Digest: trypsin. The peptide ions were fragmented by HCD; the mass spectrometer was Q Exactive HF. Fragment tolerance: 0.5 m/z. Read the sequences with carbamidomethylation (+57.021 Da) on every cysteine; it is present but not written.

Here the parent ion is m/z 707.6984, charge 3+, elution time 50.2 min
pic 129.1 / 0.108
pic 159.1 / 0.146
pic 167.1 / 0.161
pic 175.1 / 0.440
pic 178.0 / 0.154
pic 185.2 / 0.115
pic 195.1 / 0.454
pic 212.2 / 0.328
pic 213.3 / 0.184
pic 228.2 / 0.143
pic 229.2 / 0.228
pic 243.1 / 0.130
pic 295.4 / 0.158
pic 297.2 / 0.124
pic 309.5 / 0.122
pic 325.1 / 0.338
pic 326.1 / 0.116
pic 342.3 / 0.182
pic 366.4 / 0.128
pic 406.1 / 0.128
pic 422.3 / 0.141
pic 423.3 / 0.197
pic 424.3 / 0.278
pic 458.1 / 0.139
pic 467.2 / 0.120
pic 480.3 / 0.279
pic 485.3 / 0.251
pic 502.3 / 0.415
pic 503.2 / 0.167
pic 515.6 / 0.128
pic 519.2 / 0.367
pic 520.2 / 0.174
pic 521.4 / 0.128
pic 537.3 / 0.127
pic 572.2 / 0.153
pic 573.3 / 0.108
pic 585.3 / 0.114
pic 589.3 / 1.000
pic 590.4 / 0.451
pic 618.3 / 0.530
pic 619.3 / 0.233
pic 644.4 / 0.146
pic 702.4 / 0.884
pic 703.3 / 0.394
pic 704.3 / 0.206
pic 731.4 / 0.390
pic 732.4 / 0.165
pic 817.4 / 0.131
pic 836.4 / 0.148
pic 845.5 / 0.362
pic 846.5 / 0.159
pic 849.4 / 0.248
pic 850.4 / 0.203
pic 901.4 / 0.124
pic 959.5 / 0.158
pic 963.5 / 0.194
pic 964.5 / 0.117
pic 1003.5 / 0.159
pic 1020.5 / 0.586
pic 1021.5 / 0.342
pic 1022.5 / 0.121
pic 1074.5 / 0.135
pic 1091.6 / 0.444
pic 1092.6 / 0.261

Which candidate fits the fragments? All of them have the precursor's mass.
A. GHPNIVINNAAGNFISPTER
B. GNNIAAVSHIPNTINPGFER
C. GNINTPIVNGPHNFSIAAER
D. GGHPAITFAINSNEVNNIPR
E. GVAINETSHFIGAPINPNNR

GHPNIVINNAAGNFISPTER, option A.

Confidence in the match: 0.99
Explained peaks:
589.3 y5
702.4 y6
1020.5 y9
618.3 b6
195.1 b2
590.4 y5 isotope
1091.6 y10
175.1 y1
502.3 y4
703.3 y6 isotope
731.4 b7
519.2 b5
845.5 b8
1021.5 y9 isotope
480.3 b9++
1092.6 y10 isotope
485.3 y4-NH3
849.4 y7
619.3 b6 isotope
423.3 b8++
963.5 y8
503.2 y4 isotope
732.4 b7 isotope
167.1 a2
846.5 b8 isotope
1003.5 y9-NH3
959.5 b9
572.2 y5-NH3
1074.5 y10-NH3
366.4 b7++
406.1 b4
964.5 y8 isotope